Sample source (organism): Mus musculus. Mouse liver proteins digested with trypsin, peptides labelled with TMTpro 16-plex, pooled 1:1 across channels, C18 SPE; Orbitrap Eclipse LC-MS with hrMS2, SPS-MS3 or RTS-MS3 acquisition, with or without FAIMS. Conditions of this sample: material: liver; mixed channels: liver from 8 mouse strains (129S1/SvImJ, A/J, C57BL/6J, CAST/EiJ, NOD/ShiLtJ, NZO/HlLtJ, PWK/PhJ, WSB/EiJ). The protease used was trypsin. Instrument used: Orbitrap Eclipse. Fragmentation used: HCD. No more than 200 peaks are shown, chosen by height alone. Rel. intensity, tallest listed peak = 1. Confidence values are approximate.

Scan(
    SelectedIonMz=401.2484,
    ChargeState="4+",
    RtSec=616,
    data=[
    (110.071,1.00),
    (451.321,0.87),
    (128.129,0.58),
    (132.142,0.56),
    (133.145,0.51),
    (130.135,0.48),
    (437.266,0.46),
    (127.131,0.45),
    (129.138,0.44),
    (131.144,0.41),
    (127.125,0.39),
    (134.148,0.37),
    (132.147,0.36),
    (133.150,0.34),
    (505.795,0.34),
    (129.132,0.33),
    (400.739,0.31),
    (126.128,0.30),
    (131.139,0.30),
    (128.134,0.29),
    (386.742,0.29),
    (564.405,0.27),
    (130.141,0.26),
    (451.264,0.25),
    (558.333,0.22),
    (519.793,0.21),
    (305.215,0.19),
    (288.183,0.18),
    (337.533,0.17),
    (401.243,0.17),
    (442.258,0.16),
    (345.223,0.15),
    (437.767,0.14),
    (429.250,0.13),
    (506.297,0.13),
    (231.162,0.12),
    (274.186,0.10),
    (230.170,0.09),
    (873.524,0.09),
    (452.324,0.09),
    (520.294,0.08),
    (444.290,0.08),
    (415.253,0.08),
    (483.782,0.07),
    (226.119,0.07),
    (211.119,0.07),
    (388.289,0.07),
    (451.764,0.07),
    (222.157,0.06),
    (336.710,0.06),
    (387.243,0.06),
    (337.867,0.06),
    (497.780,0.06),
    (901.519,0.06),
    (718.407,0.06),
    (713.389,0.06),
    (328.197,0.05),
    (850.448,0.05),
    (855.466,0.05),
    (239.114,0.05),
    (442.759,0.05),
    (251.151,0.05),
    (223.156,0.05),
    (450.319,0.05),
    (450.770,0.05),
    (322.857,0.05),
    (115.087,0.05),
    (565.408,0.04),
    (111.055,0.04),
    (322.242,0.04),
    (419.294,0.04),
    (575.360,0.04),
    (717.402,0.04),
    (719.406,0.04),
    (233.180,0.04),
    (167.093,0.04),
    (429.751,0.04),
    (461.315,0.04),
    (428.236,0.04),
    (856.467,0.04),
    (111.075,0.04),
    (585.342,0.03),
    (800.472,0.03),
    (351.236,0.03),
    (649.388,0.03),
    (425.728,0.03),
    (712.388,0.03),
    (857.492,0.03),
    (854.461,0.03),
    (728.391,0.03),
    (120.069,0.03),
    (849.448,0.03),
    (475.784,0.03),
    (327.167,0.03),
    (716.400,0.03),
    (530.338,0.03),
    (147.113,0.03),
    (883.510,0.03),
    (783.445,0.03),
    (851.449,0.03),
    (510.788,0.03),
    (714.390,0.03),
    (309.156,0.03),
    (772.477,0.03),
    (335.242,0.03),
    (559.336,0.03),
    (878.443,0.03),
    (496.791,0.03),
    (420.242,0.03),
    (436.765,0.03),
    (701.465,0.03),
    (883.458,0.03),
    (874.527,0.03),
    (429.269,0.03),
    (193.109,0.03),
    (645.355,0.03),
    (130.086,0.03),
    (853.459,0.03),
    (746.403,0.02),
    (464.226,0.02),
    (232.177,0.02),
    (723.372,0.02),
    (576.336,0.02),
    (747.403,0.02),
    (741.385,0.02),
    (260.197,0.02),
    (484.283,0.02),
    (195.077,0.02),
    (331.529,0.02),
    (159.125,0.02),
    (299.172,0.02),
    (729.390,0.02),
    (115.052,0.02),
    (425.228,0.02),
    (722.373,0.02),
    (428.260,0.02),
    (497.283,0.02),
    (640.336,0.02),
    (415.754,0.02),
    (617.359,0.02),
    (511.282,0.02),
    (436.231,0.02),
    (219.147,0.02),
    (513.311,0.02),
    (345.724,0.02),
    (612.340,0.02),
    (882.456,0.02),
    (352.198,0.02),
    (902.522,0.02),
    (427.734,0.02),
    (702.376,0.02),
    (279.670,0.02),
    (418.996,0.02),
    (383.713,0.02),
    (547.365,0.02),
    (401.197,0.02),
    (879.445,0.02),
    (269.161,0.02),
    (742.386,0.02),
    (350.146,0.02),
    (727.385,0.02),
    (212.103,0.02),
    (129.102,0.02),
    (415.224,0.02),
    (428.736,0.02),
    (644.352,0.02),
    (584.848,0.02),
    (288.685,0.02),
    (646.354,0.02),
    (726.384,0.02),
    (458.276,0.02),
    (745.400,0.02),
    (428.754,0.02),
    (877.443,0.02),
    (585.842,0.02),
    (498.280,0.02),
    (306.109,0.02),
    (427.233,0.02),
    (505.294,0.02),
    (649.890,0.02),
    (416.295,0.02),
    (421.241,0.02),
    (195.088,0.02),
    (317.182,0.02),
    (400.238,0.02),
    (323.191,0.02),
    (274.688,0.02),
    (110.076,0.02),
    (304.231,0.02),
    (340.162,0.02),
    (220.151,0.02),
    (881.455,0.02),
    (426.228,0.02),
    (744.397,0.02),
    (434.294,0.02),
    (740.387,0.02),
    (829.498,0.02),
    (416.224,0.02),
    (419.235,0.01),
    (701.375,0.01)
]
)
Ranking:
1. [+304.2071]-RNPQTHLK[+304.2071], 99%
Mods: a TMTpro tag on the N-terminus and a TMTpro tag on K8
Precursor mass error: -0.8 ppm
Backbone bonds with an ion: 7 of 7
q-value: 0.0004
Observed mass: 1600.964 Da
Explained peaks: 110.071 -> immonium H; 451.321 -> y1; 128.129 -> tag reporter; 132.142 -> tag reporter; 133.145 -> tag reporter; 130.135 -> tag reporter; 127.131 -> tag reporter; 129.138 -> tag reporter; 131.144 -> tag reporter; 127.125 -> tag reporter; 134.148 -> tag reporter; 132.147 -> tag reporter; 133.150 -> tag reporter; 129.132 -> tag reporter; 126.128 -> tag reporter; 131.139 -> tag reporter; 128.134 -> tag reporter; 564.405 -> y2; 130.141 -> tag reporter; 451.264 -> b5++; 558.333 -> b2-NH3; 519.793 -> b6++; 305.215 -> whole tag; 288.183 -> b2++; 442.258 -> b5-H2O++; 231.162 -> b1++; 873.524 -> a5; 452.324 -> y1 isotope; 520.294 -> b6++ isotope; 226.119 -> internal PQ; 211.119 -> internal TH-CO; 451.764 -> b5++ isotope; 336.710 -> b3++; 901.519 -> b5; 328.197 -> b3-NH3++; 239.114 -> internal TH; 442.759 -> b5-H2O++ isotope; 251.151 -> internal HL; 223.156 -> internal HL-CO; 565.408 -> y2 isotope; 575.360 -> b2; 461.315 -> b1; 111.075 -> immonium H isotope; 800.472 -> b4; 351.236 -> y3++; 327.167 -> internal PQT; 883.510 -> b5-H2O; 783.445 -> b4-NH3; 510.788 -> b6-H2O++; 309.156 -> internal PQT-H2O; 772.477 -> a4; 559.336 -> b2-NH3 isotope; 701.465 -> y3; 874.527 -> a5 isotope; 464.226 -> internal PQTH; 576.336 -> b7++; 511.282 -> b6-NH3++; 352.198 -> internal THL; 902.522 -> b5 isotope; 279.670 -> b2-NH3++; 547.365 -> a2; 212.103 -> internal NP; 288.685 -> b2++ isotope; 340.162 -> internal NPQ; 434.294 -> y1-NH3